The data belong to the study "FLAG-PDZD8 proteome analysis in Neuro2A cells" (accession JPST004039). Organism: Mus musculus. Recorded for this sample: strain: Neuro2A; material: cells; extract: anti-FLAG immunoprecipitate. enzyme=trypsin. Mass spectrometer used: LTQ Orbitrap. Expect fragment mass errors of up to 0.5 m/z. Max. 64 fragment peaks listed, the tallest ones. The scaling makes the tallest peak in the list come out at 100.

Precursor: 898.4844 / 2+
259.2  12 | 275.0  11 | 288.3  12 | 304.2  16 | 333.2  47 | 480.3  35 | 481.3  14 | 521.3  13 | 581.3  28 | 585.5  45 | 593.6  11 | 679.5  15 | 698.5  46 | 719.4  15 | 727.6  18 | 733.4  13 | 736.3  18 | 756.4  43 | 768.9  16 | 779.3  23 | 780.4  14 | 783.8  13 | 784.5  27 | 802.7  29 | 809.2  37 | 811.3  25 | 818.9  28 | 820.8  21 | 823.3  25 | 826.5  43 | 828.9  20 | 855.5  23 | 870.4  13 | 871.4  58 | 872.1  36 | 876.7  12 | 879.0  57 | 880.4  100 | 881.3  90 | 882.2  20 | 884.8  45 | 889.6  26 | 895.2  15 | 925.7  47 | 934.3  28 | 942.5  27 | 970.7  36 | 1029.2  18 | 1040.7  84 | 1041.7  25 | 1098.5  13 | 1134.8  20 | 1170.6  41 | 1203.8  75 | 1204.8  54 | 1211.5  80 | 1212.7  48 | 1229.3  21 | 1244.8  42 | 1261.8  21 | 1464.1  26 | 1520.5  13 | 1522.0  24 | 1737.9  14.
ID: [+57.0215]-FQFLYDVQLPIVEK
Posterior probability: 75%
Could also be: something else (prob. 25%)
Measured neutral mass: 1794.954 Da
Assigned peaks: 259.2 y2-NH3, 333.2 b2, 480.3 b3, 481.3 b3 M+1, 585.5 y5, 698.5 y6, 756.4 b5, 826.5 y7, 871.4 b6, 889.6 precursor-H2O^2, 925.7 y8, 942.5 a7, 970.7 b7, 1040.7 y9, 1041.7 y9 M+1, 1098.5 b8, 1203.8 y10, 1204.8 y10 M+1, 1211.5 b9, 1212.7 b9 M+1